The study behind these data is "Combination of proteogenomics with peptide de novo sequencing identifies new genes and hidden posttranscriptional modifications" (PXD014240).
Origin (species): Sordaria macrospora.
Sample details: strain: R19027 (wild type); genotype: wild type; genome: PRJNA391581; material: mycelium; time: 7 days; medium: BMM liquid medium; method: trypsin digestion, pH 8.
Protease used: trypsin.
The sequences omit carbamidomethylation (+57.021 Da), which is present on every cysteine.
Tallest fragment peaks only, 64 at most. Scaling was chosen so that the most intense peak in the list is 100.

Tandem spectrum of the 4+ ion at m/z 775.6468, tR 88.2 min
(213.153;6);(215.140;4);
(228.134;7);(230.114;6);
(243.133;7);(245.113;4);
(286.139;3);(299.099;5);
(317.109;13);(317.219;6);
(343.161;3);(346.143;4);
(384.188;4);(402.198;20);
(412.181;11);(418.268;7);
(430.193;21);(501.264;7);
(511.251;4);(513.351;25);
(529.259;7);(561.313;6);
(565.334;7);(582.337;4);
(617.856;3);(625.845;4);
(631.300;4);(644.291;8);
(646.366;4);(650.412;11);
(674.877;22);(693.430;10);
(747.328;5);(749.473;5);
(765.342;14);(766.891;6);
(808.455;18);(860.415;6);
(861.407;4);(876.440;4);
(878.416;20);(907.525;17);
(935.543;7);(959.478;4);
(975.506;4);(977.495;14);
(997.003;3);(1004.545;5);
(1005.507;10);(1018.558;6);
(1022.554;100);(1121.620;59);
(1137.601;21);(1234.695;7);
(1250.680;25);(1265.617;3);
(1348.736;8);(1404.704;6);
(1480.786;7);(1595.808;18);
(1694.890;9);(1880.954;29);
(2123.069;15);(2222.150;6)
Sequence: TQSLDYGIVLEGEVDMVLDSGEVHPLKR
How sure: firm
Elemental formula: C135H219N35O46S | Mass error: -0.4 ppm | Explained intensity: 38% | From protein: Cupin type-2 domain-containing protein (SMACR_03348, A0A8S8ZK08) | Residues: 109-136 | Species: Sordaria macrospora | Measured neutral mass: 3098.558 Da
Peak identities:
b2: 230.114
int GEV: 286.139
int VDM: 346.143
y4: 513.351
y11 2+: 625.845
y5: 650.412
b7-H2O: 747.328
y6: 749.473
b7: 765.342
b8-H2O: 860.415
b8-NH3: 861.407
b8: 878.416
y8: 935.543
b9-H2O: 959.478
b9: 977.495
y18 2+: 1005.507
y10: 1137.601
y11: 1250.680
y13: 1480.786
y14: 1595.808
y15: 1694.890
y17: 1880.954
y19: 2123.069
y20: 2222.150